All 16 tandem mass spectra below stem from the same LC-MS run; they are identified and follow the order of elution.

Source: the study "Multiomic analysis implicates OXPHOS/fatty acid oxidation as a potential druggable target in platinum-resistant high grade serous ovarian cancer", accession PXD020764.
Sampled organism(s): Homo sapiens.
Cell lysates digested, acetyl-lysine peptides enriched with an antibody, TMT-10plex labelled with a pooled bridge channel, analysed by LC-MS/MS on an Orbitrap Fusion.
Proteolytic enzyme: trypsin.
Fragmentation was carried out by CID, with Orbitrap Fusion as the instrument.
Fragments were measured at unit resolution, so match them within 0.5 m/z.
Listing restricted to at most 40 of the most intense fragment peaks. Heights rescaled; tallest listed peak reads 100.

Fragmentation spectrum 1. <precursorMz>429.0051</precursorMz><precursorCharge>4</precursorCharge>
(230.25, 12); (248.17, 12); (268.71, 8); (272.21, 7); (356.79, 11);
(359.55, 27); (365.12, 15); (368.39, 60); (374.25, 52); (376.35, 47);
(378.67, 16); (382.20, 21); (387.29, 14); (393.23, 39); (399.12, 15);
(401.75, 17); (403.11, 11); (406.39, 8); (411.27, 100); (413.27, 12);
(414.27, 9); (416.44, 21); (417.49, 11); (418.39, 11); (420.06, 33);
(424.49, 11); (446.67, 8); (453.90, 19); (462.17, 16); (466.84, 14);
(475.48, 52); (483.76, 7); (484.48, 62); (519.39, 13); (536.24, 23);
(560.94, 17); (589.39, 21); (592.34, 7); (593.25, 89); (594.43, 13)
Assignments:
- 268.71: y2++
- 356.79: b4++
- 374.25: b7+++
- 376.35: y1
- 393.23: b8+++
- 446.67: b9+++
- 536.24: y2
- 560.94: b7++
- 589.39: b8++
- 593.25: y3
- 594.43: y3 M+1
Assignment: (+229.16)-RVVQHTK(+42.01)GC(+57.02)K(+229.16)
Confidence: 95%
Molecular formula: C68[13C]8H131N21[15N]2O19S | Calculated monoisotopic mass: 1711.9921 Da

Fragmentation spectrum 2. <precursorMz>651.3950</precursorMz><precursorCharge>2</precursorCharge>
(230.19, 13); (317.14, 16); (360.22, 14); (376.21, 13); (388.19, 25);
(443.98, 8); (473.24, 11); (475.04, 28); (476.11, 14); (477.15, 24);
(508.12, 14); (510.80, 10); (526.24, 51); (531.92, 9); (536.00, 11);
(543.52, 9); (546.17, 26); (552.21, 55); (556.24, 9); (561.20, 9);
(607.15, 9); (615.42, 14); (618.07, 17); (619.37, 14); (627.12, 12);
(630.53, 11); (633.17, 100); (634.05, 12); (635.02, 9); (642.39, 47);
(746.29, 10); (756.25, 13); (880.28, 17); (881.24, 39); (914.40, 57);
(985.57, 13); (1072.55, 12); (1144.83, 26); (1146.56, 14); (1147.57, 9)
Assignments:
- 317.14: b1
- 360.22: a2
- 376.21: y1
- 388.19: b2
- 556.24: b4
- 642.39: precursor-H2O++
- 746.29: y4
- 756.25: b6
- 914.40: y6
- 985.57: y7
Assignment: (+229.16)-SAPAAEK(+42.01)K(+229.16)
Confidence: 99%
Molecular formula: C52[13C]8H102N12[15N]2O17 | Calculated monoisotopic mass: 1300.7756 Da | From protein: GATA zinc finger domain-containing protein 1 (GATAD1, Q8WUU5) | Location: 102-109

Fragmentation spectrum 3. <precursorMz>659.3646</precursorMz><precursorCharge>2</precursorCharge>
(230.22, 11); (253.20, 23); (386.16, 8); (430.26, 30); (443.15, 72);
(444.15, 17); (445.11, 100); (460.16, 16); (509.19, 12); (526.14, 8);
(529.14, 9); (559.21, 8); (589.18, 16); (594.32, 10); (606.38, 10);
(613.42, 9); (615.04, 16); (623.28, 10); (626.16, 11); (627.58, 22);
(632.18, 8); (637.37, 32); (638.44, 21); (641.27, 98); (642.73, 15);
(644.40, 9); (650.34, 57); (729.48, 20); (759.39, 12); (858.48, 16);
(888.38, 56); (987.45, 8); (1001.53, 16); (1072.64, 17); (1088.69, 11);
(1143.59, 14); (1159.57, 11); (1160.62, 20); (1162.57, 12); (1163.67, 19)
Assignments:
- 430.26: y4
- 445.11: b5++
- 460.16: b2
- 559.21: y5
- 589.18: b3
- 650.34: precursor-H2O++
- 729.48: y6
- 759.39: b4
- 858.48: y7
- 888.38: b5
- 987.45: y8
- 1001.53: b6
- 1072.64: b7
- 1143.59: b8
Assignment: (+229.16)-TEEK(+42.01)EIAAR
Confidence: 99%
Molecular formula: C53[13C]4H97N14[15N]O20 | Calculated monoisotopic mass: 1316.7139 Da | From protein: Transducin-like enhancer protein 4 (TLE4, Q04727) | Location: 234-242

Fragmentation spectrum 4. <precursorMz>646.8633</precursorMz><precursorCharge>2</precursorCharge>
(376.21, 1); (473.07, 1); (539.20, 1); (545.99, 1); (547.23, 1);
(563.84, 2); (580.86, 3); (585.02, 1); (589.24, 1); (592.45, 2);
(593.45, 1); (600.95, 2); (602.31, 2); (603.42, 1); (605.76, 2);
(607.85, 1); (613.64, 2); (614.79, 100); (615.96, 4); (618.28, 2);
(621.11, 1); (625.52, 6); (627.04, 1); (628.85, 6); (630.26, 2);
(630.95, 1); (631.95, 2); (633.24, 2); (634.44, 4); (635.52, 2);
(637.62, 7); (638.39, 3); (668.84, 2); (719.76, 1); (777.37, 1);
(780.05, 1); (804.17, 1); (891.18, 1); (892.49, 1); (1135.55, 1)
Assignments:
- 602.31: y5
Assignment: (+229.16)-ASM(+15.99)GVLSGK(+42.01)R
Confidence: 90%
Molecular formula: C51[13C]4H98N15[15N]O17S | Calculated monoisotopic mass: 1291.7121 Da | From protein: TP53-binding protein 1 (TP53BP1, Q12888) | Location: 1659-1668

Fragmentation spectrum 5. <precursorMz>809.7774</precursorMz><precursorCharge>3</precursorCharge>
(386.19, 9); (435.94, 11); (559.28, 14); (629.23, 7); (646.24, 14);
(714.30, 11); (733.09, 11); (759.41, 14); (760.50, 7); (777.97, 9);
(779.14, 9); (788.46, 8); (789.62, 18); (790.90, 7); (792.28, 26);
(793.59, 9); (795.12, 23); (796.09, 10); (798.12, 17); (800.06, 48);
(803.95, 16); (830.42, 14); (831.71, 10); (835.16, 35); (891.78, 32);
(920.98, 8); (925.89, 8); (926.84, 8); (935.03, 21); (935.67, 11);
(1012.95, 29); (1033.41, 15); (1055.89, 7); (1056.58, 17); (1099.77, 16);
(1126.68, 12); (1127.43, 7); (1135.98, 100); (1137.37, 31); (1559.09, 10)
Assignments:
- 386.19: b2-H2O
- 435.94: b6++
- 559.28: y5
- 629.23: y6-NH3
- 646.24: y6
- 714.30: b5 or b12++
- 759.41: y7
- 760.50: y7 M+1
- 803.95: precursor-H2O+++
- 830.42: y8
- 835.16: b14++
- 891.78: b15++
- 925.89: b16-H2O++
- 935.03: b16++
- 1012.95: y19++
- 1033.41: b18++
- 1055.89: y20++
Assignment: (+229.16)-SSPVNRPSSATNK(+42.01)ALSPVTSR
Confidence: 99%
Molecular formula: C99[13C]4H176N31[15N]O35 | Calculated monoisotopic mass: 2426.3080 Da | From protein: E1A-binding protein p400 (EP400, Q96L91) | Location: 721-741

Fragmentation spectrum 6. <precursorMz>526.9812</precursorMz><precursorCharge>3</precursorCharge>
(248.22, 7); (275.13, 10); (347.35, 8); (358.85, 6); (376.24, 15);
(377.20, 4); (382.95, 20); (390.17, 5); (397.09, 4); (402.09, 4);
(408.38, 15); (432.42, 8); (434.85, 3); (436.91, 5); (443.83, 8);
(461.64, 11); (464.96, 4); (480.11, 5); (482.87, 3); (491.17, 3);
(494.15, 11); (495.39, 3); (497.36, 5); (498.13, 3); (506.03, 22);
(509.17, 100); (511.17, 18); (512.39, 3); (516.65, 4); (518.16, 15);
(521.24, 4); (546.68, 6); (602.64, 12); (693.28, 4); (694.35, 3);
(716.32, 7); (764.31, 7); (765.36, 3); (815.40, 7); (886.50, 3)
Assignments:
- 347.35: y3++
- 376.24: y1
- 377.20: y1 M+1
- 382.95: y4++
- 408.38: b6++
- 432.42: y5++
- 443.83: b7++
- 602.64: b9++
- 693.28: y3
- 716.32: b5
- 764.31: y4
- 765.36: y4 M+1
- 815.40: b6
- 886.50: b7
Assignment: (+229.16)-TTGQVVAM(+15.99)K(+42.01)K(+229.16)
Confidence: 99%
Molecular formula: C63[13C]8H125N15[15N]2O20S | Calculated monoisotopic mass: 1577.9217 Da | From protein: Cyclin-dependent kinase 1 (CDK1, P06493) | Location: 25-34

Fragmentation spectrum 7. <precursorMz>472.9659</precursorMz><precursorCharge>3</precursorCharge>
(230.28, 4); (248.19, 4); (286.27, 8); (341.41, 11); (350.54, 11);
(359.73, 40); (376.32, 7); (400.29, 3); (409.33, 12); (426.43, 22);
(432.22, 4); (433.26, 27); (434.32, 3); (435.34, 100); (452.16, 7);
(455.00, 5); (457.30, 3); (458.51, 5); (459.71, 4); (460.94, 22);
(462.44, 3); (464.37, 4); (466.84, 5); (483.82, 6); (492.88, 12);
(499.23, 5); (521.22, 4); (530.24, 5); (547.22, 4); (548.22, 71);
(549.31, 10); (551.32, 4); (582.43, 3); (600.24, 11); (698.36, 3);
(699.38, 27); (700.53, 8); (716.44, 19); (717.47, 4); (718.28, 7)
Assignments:
- 341.41: b5-H2O++
- 350.54: b5++ or y4-H2O++
- 359.73: y4++
- 376.32: y1
- 409.33: y5++
- 426.43: b6-H2O++
- 433.26: y2
- 434.32: y2 M+1
- 435.34: b6++
- 492.88: b7++
- 499.23: b3
- 521.22: b8++
- 530.24: y3-H2O
- 548.22: y3
- 549.31: y3 M+1
- 600.24: b4
- 699.38: b5
- 700.53: b5 M+1
- 718.28: y4
Assignment: (+229.16)-GVITVK(+42.01)DGK(+229.16)
Confidence: 99%
Molecular formula: C58[13C]8H115N13[15N]2O18 | Calculated monoisotopic mass: 1415.8754 Da | From protein: 60 kDa heat shock protein, mitochondrial (HSPD1, P10809) | Location: 197-205

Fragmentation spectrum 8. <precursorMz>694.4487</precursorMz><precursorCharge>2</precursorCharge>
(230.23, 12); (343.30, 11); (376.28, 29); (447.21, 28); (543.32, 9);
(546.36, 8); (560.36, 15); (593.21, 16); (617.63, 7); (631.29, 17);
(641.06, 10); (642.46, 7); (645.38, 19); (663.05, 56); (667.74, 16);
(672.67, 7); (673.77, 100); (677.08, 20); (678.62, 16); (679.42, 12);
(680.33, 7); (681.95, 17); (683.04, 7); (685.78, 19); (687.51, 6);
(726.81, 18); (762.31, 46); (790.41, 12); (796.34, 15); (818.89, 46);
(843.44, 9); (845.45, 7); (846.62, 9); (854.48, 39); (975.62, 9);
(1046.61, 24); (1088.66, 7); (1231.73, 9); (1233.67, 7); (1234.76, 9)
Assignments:
- 376.28: y1
- 543.32: b3
- 546.36: y2
- 645.38: y3
- 685.78: precursor-H2O++
- 845.45: y5
Assignment: (+229.16)-AIESLVK(+42.01)K(+229.16)
Confidence: 90%
Molecular formula: C58[13C]8H116N12[15N]2O17 | Calculated monoisotopic mass: 1386.8852 Da | From protein: Mothers against decapentaplegic homolog 4 (SMAD4, Q13485) | Location: 39-46

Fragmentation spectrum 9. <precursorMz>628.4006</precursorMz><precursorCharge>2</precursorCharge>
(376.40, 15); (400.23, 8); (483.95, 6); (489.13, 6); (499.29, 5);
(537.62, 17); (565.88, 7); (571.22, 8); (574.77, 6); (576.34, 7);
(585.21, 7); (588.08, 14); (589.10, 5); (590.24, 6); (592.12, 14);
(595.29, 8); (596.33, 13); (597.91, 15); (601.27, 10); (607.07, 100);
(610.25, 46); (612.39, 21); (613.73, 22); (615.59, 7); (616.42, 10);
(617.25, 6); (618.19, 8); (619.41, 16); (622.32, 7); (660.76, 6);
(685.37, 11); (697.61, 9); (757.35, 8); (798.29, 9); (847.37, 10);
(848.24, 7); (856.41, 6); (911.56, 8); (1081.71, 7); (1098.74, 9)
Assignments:
- 400.23: b2
- 499.29: b3
- 571.22: y4
- 619.41: precursor-H2O++
- 685.37: b5
- 757.35: y6
- 798.29: b6
- 856.41: y7
- 911.56: b7
- 1081.71: b8
Assignment: (+229.16)-GLVGEIIK(+42.01)R
Confidence: 90%
Molecular formula: C54[13C]4H103N14[15N]O15 | Calculated monoisotopic mass: 1254.7863 Da

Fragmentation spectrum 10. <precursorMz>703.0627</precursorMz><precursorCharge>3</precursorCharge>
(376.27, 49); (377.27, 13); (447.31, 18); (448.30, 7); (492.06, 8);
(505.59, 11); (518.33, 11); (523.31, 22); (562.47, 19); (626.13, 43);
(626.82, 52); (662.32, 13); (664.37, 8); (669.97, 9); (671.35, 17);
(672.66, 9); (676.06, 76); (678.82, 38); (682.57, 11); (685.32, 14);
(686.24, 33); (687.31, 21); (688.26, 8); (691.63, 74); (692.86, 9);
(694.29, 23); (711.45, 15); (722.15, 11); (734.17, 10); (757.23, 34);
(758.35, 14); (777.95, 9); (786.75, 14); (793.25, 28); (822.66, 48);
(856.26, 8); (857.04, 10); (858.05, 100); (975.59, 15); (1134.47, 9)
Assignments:
- 376.27: y1
- 377.27: y1 M+1
- 505.59: b6++
- 523.31: y2
- 562.47: b7++
- 626.82: b8++
- 676.06: b9++
- 686.24: y3
- 711.45: b10++
- 757.23: y4
- 758.35: y4 M+1
- 793.25: b11++
- 856.26: y5
Assignment: (+229.16)-RSPYNYLQVAYFK(+229.16)
Confidence: 99%
Molecular formula: C95[13C]8H153N21[15N]2O24 | Calculated monoisotopic mass: 2106.1668 Da | From protein: Prolyl 3-hydroxylase 1 (P3H1, Q32P28) | Location: 143-155

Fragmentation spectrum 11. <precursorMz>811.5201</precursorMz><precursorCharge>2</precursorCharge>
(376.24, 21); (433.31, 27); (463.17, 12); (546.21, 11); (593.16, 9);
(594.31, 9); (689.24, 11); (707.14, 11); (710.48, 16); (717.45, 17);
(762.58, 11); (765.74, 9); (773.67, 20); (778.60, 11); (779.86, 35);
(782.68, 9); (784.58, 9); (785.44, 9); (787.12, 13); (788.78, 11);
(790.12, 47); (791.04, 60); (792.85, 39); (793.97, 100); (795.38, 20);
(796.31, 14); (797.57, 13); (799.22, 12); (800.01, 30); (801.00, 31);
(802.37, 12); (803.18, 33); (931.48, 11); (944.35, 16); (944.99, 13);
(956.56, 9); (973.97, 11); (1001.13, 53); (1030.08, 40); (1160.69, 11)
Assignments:
- 376.24: y1
- 463.17: y2
- 593.16: b3
- 689.24: y4 or b5-H2O
- 707.14: b5
- 785.44: y5-NH3
Assignment: (+229.16)-TYVGGILLLSK(+229.16)
Confidence: 90%
Molecular formula: C71[13C]8H134N14[15N]2O19 | Calculated monoisotopic mass: 1621.0220 Da | From protein: Beta-1,4-galactosyltransferase 7 (B4GALT7, Q9UBV7) | Location: 198-208

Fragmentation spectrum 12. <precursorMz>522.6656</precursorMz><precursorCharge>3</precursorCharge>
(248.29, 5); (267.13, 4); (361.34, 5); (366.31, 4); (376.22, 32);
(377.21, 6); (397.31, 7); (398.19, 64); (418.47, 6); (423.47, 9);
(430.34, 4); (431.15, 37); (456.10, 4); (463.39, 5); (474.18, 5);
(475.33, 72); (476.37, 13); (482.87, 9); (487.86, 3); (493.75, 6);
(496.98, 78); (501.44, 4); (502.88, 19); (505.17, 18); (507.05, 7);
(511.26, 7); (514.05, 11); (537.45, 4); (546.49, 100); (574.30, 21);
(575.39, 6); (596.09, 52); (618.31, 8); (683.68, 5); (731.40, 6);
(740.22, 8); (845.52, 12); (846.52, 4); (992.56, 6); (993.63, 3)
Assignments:
- 361.34: y4++
- 366.31: b5++
- 376.22: y1
- 377.21: y1 M+1
- 418.47: y5++
- 423.47: b6++
- 475.33: y2
- 476.37: y2 M+1
- 487.86: b7-H2O++
- 496.98: b7++
- 505.17: b3
- 537.45: b8-H2O++
- 546.49: b8++
- 574.30: y3
- 575.39: y3 M+1
- 596.09: b9++
- 618.31: b4
- 731.40: b5
- 845.52: b6
- 846.52: b6 M+1
- 992.56: b7
- 993.63: b7 M+1
Assignment: (+229.16)-GFALLNFVVK(+229.16)
Confidence: 99%
Molecular formula: C71[13C]8H126N14[15N]2O16 | Calculated monoisotopic mass: 1564.9747 Da | From protein: Procollagen-lysine,2-oxoglutarate 5-dioxygenase 2 (PLOD2, O00469) | Location: 645-654

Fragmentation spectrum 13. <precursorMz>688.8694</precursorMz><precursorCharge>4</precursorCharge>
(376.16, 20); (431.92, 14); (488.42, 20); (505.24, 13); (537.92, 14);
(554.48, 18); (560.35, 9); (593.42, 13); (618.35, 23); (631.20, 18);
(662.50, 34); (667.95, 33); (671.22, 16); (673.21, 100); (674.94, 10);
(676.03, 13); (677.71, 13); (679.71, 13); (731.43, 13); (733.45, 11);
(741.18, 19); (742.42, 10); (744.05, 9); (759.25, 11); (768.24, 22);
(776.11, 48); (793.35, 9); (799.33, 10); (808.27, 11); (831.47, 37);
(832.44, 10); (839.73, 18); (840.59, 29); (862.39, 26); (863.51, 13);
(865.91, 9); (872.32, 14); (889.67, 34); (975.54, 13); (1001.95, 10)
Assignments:
- 376.16: y1
- 631.20: y13+++
- 662.50: b4
- 733.45: b5
- 776.11: y10++
- 839.73: y11++
- 862.39: b6
- 863.51: b6 M+1
- 889.67: y12++
- 975.54: b7
Assignment: (+229.16)-FATLAELVQYYM(+15.99)EHHGQLK(+229.16)
Confidence: 90%
Molecular formula: C121[13C]8H196N28[15N]2O34S | Calculated monoisotopic mass: 2751.4460 Da | From protein: Tyrosine-protein phosphatase non-receptor type 11 (PTPN11, Q06124) | Location: 71-89

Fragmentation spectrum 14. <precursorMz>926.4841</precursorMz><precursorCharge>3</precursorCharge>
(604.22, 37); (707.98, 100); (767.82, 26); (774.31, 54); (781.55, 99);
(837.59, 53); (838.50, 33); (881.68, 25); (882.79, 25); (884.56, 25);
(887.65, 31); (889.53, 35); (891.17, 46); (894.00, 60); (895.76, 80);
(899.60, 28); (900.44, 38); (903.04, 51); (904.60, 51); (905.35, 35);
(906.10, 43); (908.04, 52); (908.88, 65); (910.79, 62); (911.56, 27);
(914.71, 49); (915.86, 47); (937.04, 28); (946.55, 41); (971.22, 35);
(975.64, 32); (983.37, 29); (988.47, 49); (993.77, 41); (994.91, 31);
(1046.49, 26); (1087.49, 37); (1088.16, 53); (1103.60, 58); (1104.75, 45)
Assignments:
- 604.22: y5
- 707.98: b10++
- 774.31: y6
- 781.55: b11++
- 887.65: y7
- 895.76: b13++
- 937.04: b14-H2O++
- 983.37: b6
- 988.47: y8
- 1087.49: b16++
- 1103.60: y9
- 1104.75: y9 M+1
Assignment: (+229.16)-LNEHFLNTTDFLDTIK(+42.01)SNLDR
Confidence: 90%
Molecular formula: C120[13C]4H194N31[15N]O40 | Calculated monoisotopic mass: 2776.4235 Da | From protein: Isocitrate dehydrogenase [NADP], mitochondrial (IDH2, P48735) | Location: 427-447

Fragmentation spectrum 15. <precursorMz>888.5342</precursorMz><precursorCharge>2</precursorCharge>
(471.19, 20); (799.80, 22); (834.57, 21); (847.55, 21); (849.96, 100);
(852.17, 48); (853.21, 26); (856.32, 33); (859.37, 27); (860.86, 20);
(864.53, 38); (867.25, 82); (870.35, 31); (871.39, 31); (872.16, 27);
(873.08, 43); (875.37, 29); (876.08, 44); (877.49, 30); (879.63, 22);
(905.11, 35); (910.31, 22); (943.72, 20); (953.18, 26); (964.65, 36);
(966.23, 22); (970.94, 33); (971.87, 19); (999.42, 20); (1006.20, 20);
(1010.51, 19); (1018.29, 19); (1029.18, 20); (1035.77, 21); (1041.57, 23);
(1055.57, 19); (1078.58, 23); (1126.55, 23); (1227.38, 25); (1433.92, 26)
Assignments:
- 471.19: b2
- 879.63: precursor-H2O++
- 905.11: y8
- 1018.29: y9
- 1055.57: b8
- 1126.55: b9
- 1433.92: y13
Assignment: (+229.16)-IQLSSLIAAFQVTR
Confidence: 90%
Molecular formula: C78[13C]4H139N20[15N]O22 | Calculated monoisotopic mass: 1775.0508 Da | From protein: Replication factor C subunit 5 (RFC5, P40937) | Location: 320-333

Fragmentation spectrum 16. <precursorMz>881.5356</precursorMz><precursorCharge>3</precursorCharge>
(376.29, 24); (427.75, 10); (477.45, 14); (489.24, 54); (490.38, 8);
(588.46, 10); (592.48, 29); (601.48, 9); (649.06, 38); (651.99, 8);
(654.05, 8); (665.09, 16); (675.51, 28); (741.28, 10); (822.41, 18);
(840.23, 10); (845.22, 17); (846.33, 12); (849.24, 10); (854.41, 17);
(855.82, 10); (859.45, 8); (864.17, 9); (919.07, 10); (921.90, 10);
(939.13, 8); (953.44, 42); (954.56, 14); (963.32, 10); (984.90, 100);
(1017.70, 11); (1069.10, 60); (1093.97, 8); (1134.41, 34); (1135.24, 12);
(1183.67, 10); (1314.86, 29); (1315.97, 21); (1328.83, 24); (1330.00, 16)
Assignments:
- 376.29: y1
- 477.45: b7++
- 489.24: y2
- 490.38: y2 M+1
- 588.46: y3
- 601.48: b9++
- 649.06: b10-H2O++
- 665.09: y10++
- 675.51: y4
- 741.28: b5
- 854.41: b6
- 953.44: b7
- 954.56: b7 M+1
- 984.90: b16++
- 1017.70: y7
- 1069.10: b18-H2O++
- 1093.97: y18++
- 1134.41: b19++
- 1183.67: b9-H2O
- 1314.86: b10
- 1315.97: b10 M+1
- 1328.83: y10
- 1330.00: y10 M+1
Assignment: (+229.16)-LNGQVLVFTLPLTDQVSVIK(+229.16)
Confidence: 99%
Molecular formula: C117[13C]8H210N26[15N]2O33 | Calculated monoisotopic mass: 2641.5824 Da | From protein: Splicing factor 3A subunit 1 (SF3A1, Q15459) | Location: 722-741